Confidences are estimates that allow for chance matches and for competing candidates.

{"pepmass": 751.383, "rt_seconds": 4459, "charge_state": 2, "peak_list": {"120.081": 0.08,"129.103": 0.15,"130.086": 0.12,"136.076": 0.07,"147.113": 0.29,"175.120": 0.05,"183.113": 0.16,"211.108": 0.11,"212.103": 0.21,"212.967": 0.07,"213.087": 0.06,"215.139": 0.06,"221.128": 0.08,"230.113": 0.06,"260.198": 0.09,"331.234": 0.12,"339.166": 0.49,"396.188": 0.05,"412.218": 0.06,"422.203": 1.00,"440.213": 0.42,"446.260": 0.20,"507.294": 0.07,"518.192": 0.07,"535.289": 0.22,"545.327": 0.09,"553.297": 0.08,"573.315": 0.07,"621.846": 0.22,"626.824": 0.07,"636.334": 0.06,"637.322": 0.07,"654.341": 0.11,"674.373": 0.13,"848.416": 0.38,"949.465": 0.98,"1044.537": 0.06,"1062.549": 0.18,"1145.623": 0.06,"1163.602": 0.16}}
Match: (-17.03)-QVQTLTC(+71.04)EVDALK
Assignment confidence: secure, 99%
Mods: cyclisation to pyroglutamate on the N-terminus and propionamide on C7
Formula: C64H108N16O23S
Monoisotopic mass: 1500.7494 Da
Protein: Vimentin (VIM, P48616)
Ion assignments: 129.10 y1-H2O; 130.09 y1-NH3; 147.11 y1; 183.11 a2; 211.11 b2; 212.10 int(QT-H2O); 215.14 int(TL); 230.11 int(QT); 260.20 y2; 331.23 y3; 339.17 b3; 412.22 a4; 422.20 b4-H2O; 440.21 b4; 446.26 y4; 518.19 int(C(+71.04)EVD); 535.29 b5-H2O; 545.33 y5; 553.30 b5; 636.33 b6-H2O; 637.32 b6-NH3; 654.34 b6; 674.37 y6; 848.42 y7; 949.47 y8; 1044.54 y9-H2O; 1062.55 y9; 1163.60 y10

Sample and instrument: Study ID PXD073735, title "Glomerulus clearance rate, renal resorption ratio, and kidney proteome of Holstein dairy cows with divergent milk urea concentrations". The analysed material came from Bos taurus. Digestion protease: trypsin. Spectra were acquired on Q Exactive HF.